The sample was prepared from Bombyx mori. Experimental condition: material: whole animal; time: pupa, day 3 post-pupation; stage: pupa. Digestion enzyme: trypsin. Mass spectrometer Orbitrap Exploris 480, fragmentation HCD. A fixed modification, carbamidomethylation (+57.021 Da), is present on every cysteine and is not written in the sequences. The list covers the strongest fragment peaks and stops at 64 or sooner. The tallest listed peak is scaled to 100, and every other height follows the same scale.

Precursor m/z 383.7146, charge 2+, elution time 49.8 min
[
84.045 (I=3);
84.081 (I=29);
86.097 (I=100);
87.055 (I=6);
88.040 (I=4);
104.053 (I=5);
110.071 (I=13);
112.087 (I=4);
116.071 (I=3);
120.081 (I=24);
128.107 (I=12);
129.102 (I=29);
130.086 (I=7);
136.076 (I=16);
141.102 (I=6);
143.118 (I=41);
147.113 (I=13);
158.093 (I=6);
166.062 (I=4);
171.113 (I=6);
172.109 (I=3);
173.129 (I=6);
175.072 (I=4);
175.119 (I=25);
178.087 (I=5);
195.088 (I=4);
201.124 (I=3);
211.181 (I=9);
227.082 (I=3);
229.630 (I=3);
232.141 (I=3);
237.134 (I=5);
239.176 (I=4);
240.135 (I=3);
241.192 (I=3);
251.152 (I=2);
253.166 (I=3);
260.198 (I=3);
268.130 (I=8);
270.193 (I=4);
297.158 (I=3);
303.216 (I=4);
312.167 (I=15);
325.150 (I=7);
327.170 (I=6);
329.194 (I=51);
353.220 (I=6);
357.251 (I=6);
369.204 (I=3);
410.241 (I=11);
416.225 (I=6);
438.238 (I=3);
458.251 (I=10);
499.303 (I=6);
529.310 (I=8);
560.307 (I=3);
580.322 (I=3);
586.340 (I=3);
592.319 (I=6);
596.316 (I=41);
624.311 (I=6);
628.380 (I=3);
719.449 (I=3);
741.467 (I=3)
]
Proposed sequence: GLD(-h2o)GLPGR (tentative); or GID(-h2o)GLPGR (tentative)
Fragment assignments, taking the likeliest candidate: 175.119 [y1], 232.141 [y2], 329.194 [y3], 499.303 [y5], 596.316 [y6], 171.113 [b2], 268.130 [b3], 325.150 [b4], 438.238 [b5], 158.093 [y1-NH3], 312.167 [y3-NH3], 143.118 [a2], 240.135 [a3], 297.158 [a4], 410.241 [a5], 86.097 [immonium L/I], 112.087 [immonium R-NH3]